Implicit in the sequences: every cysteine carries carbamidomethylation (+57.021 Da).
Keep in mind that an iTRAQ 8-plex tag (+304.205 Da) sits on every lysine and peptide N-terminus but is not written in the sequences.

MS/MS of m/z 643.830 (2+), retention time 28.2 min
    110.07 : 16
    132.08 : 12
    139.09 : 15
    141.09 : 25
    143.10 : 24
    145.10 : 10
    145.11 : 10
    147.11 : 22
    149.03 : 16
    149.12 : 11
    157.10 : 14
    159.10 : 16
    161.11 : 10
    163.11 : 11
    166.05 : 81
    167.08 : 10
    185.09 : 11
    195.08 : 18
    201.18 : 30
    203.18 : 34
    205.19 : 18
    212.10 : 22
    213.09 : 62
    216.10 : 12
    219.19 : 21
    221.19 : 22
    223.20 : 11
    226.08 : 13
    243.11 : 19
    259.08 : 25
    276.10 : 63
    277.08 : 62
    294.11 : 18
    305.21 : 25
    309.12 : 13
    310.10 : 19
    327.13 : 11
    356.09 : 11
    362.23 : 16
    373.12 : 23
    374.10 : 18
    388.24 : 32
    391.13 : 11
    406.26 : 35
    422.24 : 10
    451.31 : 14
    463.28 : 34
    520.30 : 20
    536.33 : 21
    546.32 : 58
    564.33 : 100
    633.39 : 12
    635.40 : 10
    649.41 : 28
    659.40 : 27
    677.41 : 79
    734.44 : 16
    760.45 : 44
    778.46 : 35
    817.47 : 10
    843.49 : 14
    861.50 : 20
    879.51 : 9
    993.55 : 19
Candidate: TGTLTTNQM(ox)
Confidence: 99%
Alternative assignments: none found
Molecular formula: C45[13C]7H91N14[15N]O20S | Theoretical neutral mass: 1285.6491 Da | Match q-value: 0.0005 | Order not fixed by the main ion series: none
Peak assignments: 166.05: y1, 216.10: internal TN, 243.11: internal NQ, 276.10: y2-H2O, 277.08: y2-NH3, 294.11: y2, 391.13: y3-NH3, 406.26: b1, 463.28: b2, 536.33: a3, 546.32: b3-H2O, 564.33: b3, 649.41: a4, 659.40: b4-H2O, 677.41: b4, 760.45: b5-H2O, 778.46: b5, 861.50: b6-H2O, 879.51: b6, 993.55: b7

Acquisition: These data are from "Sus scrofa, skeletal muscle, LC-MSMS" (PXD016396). Biological source: Sus scrofa domesticus. Protease: trypsin. Spectra were recorded on Orbitrap Fusion using HCD fragmentation.